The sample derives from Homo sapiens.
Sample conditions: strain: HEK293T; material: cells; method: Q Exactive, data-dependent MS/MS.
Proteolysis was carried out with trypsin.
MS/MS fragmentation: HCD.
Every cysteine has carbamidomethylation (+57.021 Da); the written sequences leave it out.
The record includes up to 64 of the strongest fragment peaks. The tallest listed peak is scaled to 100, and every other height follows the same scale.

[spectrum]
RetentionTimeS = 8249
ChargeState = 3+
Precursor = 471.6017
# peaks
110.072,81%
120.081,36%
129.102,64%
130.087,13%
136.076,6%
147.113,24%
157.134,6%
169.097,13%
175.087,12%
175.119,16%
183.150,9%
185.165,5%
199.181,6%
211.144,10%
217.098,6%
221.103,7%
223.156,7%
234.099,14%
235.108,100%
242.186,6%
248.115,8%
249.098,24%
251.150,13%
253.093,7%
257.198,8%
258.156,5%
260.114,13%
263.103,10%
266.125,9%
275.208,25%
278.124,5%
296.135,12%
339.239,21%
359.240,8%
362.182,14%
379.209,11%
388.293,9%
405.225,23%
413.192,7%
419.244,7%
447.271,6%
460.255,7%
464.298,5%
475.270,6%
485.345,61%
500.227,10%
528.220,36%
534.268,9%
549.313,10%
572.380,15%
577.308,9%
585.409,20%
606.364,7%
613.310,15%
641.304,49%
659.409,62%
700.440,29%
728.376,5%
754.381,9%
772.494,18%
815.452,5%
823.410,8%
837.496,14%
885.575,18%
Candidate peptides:
  DFQHLISSPLKK: very strong
Molecular formula: C65H105N17O18
Monoisotopic mass: 1411.7823 Da
Mass error: +0.7 ppm
Share of listed intensity explained: 68%
Bonds covered: 9 of 11
Precursor neutral mass: 1411.783 Da
Labelled peaks: 110.07: immonium H, 120.08: immonium F, 129.10: y1-H2O, 130.09: y1-NH3, 147.11: y1, 183.15: int PL-CO, 211.14: int PL, 223.16: int HL-CO, 235.11: a2, 242.19: int LK, 251.15: int HL, 257.20: y2-H2O, 263.10: b2, 266.13: int QH, 275.21: y2, 339.24: int PLK, 379.21: int QHL, 388.29: y3, 413.19: int FQH, 485.35: y4, 500.23: a4, 528.22: b4, 572.38: y5, 613.31: a5, 641.30: b5, 659.41: y6, 772.49: y7, 823.41: b7-H2O, 885.58: y8